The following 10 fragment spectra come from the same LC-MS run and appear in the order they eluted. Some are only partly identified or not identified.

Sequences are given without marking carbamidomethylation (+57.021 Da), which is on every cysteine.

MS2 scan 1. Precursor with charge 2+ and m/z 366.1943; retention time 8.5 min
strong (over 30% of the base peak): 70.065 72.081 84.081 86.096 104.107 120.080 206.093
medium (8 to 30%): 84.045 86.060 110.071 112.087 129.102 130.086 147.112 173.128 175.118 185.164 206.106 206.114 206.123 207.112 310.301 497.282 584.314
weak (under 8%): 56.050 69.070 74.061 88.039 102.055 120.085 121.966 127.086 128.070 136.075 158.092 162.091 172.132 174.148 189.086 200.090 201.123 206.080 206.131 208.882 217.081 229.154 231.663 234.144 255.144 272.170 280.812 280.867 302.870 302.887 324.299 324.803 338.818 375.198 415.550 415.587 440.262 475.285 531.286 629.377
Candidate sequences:
#1 FSGPAPR (prob. 95%)
Fragment matches: 70.065 -> imm(P); 112.087 -> imm(R-NH3); 120.080 -> imm(F); 158.092 -> y1-NH3; 175.118 -> y1; 207.112 -> a2; 255.144 -> y2-NH3; 272.170 -> y2; 440.262 -> y4; 497.282 -> y5; 584.314 -> y6

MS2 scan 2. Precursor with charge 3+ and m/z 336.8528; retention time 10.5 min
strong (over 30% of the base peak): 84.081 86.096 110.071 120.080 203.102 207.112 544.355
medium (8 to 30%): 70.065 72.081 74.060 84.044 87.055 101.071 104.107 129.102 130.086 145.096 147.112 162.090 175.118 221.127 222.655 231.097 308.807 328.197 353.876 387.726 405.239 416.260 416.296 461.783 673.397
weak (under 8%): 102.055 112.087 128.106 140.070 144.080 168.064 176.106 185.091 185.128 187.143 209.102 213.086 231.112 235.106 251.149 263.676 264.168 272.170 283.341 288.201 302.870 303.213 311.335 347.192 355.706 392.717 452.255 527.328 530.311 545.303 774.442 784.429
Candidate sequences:
#1 SFTEQLRK (prob. 99%)
Fragment matches: 74.060 -> y1++; 84.044 -> imm(E-H2O); 84.081 -> imm(K-NH3); 86.096 -> imm(L/I); 101.071 -> imm(Q); 102.055 -> imm(E); 112.087 -> imm(R-NH3); 120.080 -> imm(F); 129.102 -> y1-H2O; 130.086 -> y1-NH3; 147.112 -> y1; 203.102 -> TE-CO internal; 207.112 -> a2; 213.086 -> TE-H2O internal; 231.097 -> TE internal; 235.106 -> b2; 264.168 -> y4-NH3++; 303.213 -> y2; 328.197 -> y5-H2O++; 387.726 -> y6++; 416.296 -> y3; 452.255 -> y7-H2O++; 527.328 -> y4-NH3; 544.355 -> y4; 673.397 -> y5; 774.442 -> y6

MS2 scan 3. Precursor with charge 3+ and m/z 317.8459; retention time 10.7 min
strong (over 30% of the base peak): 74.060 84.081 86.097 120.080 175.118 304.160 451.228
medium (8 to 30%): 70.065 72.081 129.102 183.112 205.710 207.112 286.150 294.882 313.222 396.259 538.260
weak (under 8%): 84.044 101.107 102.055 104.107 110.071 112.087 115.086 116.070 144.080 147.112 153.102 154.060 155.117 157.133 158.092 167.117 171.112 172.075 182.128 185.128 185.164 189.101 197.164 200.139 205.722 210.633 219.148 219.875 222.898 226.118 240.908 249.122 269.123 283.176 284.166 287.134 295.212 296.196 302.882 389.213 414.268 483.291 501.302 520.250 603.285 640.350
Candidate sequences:
#1 KALTSFER (prob. 99%)
Fragment matches: 74.060 -> imm(T); 84.044 -> imm(E-H2O); 84.081 -> imm(K-NH3); 86.097 -> imm(L/I); 101.107 -> a1; 102.055 -> imm(E); 112.087 -> imm(R-NH3); 120.080 -> imm(F); 157.133 -> AL-CO internal; 158.092 -> y1-NH3; 175.118 -> y1; 182.128 -> b2-H2O; 183.112 -> b2-NH3; 185.128 -> AL internal; 200.139 -> b2; 226.118 -> y3++; 286.150 -> y2-H2O; 287.134 -> y2-NH3; 295.212 -> b3-H2O; 296.196 -> b3-NH3; 304.160 -> y2; 313.222 -> b3; 389.213 -> b7++; 396.259 -> b4-H2O; 414.268 -> b4; 451.228 -> y3; 483.291 -> b5-H2O; 501.302 -> b5; 520.250 -> y4-H2O; 538.260 -> y4

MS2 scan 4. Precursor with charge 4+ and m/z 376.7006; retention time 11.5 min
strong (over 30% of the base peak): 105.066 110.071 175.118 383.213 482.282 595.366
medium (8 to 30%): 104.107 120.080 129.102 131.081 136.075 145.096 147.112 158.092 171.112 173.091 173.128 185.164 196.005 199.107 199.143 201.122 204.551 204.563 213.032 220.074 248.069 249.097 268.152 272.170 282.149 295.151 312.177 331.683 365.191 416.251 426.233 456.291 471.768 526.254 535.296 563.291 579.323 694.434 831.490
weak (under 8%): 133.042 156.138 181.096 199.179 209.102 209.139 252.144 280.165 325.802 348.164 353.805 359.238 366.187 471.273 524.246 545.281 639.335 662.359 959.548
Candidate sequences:
#1 SCPTVQHVLVAHR (prob. 99%)
Fragment matches: 110.071 -> imm(H); 133.042 -> imm(C(cam)); 158.092 -> y1-NH3; 175.118 -> y1; 220.074 -> a2; 248.069 -> b2; 295.151 -> y2-NH3; 312.177 -> y2; 365.191 -> VQH internal; 366.187 -> y3-NH3; 383.213 -> y3; 416.251 -> y7++; 426.233 -> PTVQ internal; 471.768 -> y8-NH3++; 482.282 -> y4; 563.291 -> PTVQH internal; 595.366 -> y5; 662.359 -> PTVQHV internal; 694.434 -> y6; 831.490 -> y7; 959.548 -> y8

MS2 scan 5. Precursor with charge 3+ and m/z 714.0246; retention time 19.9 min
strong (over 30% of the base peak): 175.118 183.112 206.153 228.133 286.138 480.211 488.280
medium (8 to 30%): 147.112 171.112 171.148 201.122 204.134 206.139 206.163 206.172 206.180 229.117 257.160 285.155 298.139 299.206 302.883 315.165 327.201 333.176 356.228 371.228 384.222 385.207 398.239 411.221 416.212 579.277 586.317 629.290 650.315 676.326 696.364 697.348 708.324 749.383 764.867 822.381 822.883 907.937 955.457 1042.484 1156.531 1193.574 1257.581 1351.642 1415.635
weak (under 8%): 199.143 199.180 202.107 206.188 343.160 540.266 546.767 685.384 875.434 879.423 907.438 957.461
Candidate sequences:
#1 GIRAAGAGASAPSTQATCNGPPK (prob. 80%)
#2 another sequence or form (prob. 20%)
Fragment matches: 147.112 -> y1; 171.112 -> b2; 398.239 -> y4; 629.290 -> y12++; 708.324 -> y14++; 907.438 -> y20++; 907.937 -> y20++ M+1; 1257.581 -> y12; 1415.635 -> y14

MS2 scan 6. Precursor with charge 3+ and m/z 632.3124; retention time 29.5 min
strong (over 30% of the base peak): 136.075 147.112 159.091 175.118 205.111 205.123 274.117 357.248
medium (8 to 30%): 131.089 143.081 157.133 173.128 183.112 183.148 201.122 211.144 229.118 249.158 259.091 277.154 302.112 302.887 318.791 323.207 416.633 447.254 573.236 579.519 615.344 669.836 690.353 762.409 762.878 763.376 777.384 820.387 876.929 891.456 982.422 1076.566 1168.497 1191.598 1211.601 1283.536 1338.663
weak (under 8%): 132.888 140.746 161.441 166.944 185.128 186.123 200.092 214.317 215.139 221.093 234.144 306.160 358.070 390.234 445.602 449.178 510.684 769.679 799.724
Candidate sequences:
#1 AAIDWFDGKEFSGNPIK (prob. 99%)
Fragment matches: 143.081 -> b2; 147.112 -> y1; 159.091 -> imm(W); 357.248 -> y3; 449.178 -> DWF internal; 615.344 -> y6; 669.836 -> y12++; 762.409 -> y7; 762.878 -> y13++; 763.376 -> y13++ M+1; 820.387 -> y14++; 876.929 -> y15++; 891.456 -> y8; 1076.566 -> y10; 1191.598 -> y11; 1338.663 -> y12

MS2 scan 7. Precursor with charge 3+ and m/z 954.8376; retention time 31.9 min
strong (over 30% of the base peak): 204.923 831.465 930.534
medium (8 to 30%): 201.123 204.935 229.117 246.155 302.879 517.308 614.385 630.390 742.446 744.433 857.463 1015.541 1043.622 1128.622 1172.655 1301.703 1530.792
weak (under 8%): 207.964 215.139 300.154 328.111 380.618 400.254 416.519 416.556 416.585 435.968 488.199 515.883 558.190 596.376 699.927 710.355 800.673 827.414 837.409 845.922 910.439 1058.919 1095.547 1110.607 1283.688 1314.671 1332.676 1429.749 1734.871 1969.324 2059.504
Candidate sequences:
#1 KGTITIQDTGIGM[+15.9949]TQEELVSNLGTIAR (prob. 90%)
Fragment matches: 215.139 -> TI internal; 246.155 -> y2; 400.254 -> b4; 488.199 -> TQEE internal; 517.308 -> y5; 596.376 -> b6-H2O; 614.385 -> b6; 630.390 -> y6; 742.446 -> b7; 744.433 -> y7; 831.465 -> y8; 837.409 -> b16-NH3++; 845.922 -> b16++; 857.463 -> b8; 910.439 -> b17++; 930.534 -> y9; 1015.541 -> b10; 1043.622 -> y10; 1110.607 -> b11-H2O; 1128.622 -> b11; 1172.655 -> y11; 1283.688 -> y12-H2O; 1301.703 -> y12; 1314.671 -> b13-H2O; 1332.676 -> b13; 1429.749 -> y13; 1530.792 -> y14; 1734.871 -> y16

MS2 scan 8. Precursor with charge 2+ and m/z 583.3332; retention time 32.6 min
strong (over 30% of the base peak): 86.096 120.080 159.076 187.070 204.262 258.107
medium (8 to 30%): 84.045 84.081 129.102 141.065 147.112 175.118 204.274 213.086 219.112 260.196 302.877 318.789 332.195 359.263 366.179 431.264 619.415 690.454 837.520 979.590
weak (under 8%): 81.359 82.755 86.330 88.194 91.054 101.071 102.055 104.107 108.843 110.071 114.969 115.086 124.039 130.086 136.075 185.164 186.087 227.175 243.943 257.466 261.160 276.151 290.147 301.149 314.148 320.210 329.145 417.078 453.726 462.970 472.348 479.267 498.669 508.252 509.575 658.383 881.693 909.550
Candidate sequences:
#1 GEAAFAFIVLK (prob. 99%)
Fragment matches: 84.045 -> imm(E-H2O); 84.081 -> imm(K-NH3); 86.096 -> imm(L/I); 102.055 -> imm(E); 120.080 -> imm(F); 129.102 -> y1-H2O; 130.086 -> y1-NH3; 147.112 -> y1; 159.076 -> a2; 187.070 -> b2; 219.112 -> AF internal; 258.107 -> b3; 260.196 -> y2; 261.160 -> FI internal; 290.147 -> AAF internal; 301.149 -> a4; 329.145 -> b4; 332.195 -> AFI internal; 359.263 -> y3; 366.179 -> FAF internal; 431.264 -> AFIV internal; 472.348 -> y4; 479.267 -> FAFI internal; 619.415 -> y5; 690.454 -> y6; 837.520 -> y7; 979.590 -> y9

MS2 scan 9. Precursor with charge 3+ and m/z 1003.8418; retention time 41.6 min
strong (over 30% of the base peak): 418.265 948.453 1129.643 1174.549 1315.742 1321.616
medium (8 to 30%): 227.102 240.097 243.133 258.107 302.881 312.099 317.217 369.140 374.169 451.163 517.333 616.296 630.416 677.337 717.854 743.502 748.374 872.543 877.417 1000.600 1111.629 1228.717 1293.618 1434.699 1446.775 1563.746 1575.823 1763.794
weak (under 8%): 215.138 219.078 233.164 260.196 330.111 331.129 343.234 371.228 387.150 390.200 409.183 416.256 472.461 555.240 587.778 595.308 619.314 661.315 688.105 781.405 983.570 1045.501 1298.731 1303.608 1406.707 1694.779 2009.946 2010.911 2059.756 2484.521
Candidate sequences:
#1 [-17.0265]-QFAPIHAEAPEFIEMSVEQEILVTGIK (prob. 99%)
Fragment matches: 215.138 -> IE-CO internal; 219.078 -> MS internal; 227.102 -> PE internal; 240.097 -> EQ-H2O internal; 243.133 -> IE internal; 258.107 -> EQ internal; 260.196 -> y2; 317.217 -> y3; 369.140 -> EQE-H2O internal; 371.228 -> LVTG internal; 374.169 -> PEF internal; 387.150 -> EQE internal; 390.200 -> EFI internal; 409.183 -> b4-H2O; 418.265 -> y4; 517.333 -> y5; 587.778 -> b11++; 616.296 -> PEFIE internal; 619.314 -> PIHAEA internal; 630.416 -> y6; 661.315 -> b12++; 677.337 -> b6; 717.854 -> b13++; 743.502 -> y7; 748.374 -> b7; 872.543 -> y8; 877.417 -> b8; 948.453 -> b9; 983.570 -> y9-NH3; 1000.600 -> y9; 1045.501 -> b10; 1111.629 -> y10-H2O; 1129.643 -> y10; 1174.549 -> b11; 1228.717 -> y11; 1293.618 -> a12; 1303.608 -> b12-H2O; 1315.742 -> y12; 1321.616 -> b12; 1406.707 -> a13; 1434.699 -> b13; 1446.775 -> y13; 1563.746 -> b14; 1575.823 -> y14; 1694.779 -> b15; 1763.794 -> b16-H2O

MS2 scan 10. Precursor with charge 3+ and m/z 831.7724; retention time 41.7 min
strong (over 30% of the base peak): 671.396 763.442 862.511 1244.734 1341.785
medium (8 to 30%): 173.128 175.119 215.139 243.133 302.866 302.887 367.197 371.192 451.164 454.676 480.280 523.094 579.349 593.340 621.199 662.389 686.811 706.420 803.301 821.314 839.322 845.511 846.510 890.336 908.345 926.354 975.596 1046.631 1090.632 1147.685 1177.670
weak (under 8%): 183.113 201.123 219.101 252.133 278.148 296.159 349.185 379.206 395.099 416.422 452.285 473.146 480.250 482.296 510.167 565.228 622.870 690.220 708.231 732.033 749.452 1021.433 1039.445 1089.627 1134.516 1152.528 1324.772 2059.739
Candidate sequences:
#1 ESM[+15.9949]QM[+15.9949]SLSLLPPTALVGLITFGR (prob. 99%)
Fragment matches: 173.128 -> SL-CO internal; 175.119 -> y1; 183.113 -> SL-H2O internal; 201.123 -> SL internal; 215.139 -> IT internal; 278.148 -> PPT-H2O internal; 296.159 -> PPT internal; 367.197 -> PPTA internal; 379.206 -> y3; 480.250 -> y4; 480.280 -> PPTAL internal; 482.296 -> PTALV internal; 510.167 -> SM[+15.9949]QM[+15.9949] internal; 579.349 -> PPTALV internal; 593.340 -> y5; 621.199 -> b5-H2O; 622.870 -> y12++; 662.389 -> y13-H2O++; 671.396 -> y13++; 706.420 -> y6; 708.231 -> b6-H2O; 763.442 -> y7; 821.314 -> b7-H2O; 839.322 -> b7; 862.511 -> y8; 908.345 -> b8-H2O; 926.354 -> b8; 975.596 -> y9; 1021.433 -> b9-H2O; 1039.445 -> b9; 1046.631 -> y10; 1134.516 -> b10-H2O; 1147.685 -> y11; 1152.528 -> b10; 1244.734 -> y12; 1324.772 -> y13-NH3; 1341.785 -> y13

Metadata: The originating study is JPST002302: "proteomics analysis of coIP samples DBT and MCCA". Origin (species): Mus musculus. Co-immunoprecipitation proteomics from mouse hearts to examine interaction partners of BCKDH complex component DBT and of MCCA in wild type versus mitolnc-deficient mice. Specific antibody pull-downs are compared with IgG control pull-downs, with three biological replicates per group, each analysed as several runs. Conditions of this sample: genotype: wild type; treatment: anti-DBT antibody pull-down. Proteins were proteolysed with trypsin. Instrument and fragmentation method: Q Exactive, HCD.